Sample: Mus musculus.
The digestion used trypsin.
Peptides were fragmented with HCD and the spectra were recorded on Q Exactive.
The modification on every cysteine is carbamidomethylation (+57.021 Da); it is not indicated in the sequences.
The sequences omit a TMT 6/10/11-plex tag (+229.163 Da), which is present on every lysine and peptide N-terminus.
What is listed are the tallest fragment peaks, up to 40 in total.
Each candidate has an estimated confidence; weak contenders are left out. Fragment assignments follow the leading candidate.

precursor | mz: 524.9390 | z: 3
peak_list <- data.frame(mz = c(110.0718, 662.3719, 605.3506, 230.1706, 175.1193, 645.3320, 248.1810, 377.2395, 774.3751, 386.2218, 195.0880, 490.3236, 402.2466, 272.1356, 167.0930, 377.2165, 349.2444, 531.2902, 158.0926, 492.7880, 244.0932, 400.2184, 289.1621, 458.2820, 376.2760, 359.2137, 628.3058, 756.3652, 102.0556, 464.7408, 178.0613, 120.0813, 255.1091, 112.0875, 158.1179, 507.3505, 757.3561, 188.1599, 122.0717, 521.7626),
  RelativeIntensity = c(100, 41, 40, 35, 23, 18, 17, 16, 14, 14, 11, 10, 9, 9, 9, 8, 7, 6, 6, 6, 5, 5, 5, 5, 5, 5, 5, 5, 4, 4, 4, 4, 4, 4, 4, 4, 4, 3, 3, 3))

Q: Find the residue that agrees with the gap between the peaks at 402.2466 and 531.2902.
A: The residue matching the gap of 129.0436 is glutamate (E), residue mass 129.0426.

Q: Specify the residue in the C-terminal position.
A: Arginine [R].

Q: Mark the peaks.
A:
mz,ion
102.0556,imm E
110.0718,imm H
112.0875,imm R-NH3
120.0813,imm F
158.0926,y1-NH3
167.0930,int GH-CO
175.1193,y1
195.0880,int GH
230.1706,tag ion
244.0932,int EN
272.1356,y2-NH3
289.1621,y2
349.2444,a1
377.2395,b1
400.2184,b5 2+
402.2466,y3
464.7408,b6 2+
490.3236,b2
521.7626,b7 2+
531.2902,y4
605.3506,b3
628.3058,y5-NH3
645.3320,y5
662.3719,b4
756.3652,y6-H2O
757.3561,y6-NH3
774.3751,y6

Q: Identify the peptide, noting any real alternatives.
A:
1. FLN[+0.9840]GHENEINR	0.99

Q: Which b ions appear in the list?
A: b1, b2, b3, b4, b5, b6 and b7.

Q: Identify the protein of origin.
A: Xin actin-binding repeat-containing protein 2 (Xirp2, Q4U4S6), residues 3064 to 3074.

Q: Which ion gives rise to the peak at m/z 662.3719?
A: Ion: b4. m/z: 662.3719. Corresponds to the first 4 residues (FLNG), charge 1+.

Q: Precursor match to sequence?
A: Error in ppm: +3.6 (calculated m/z 524.9371).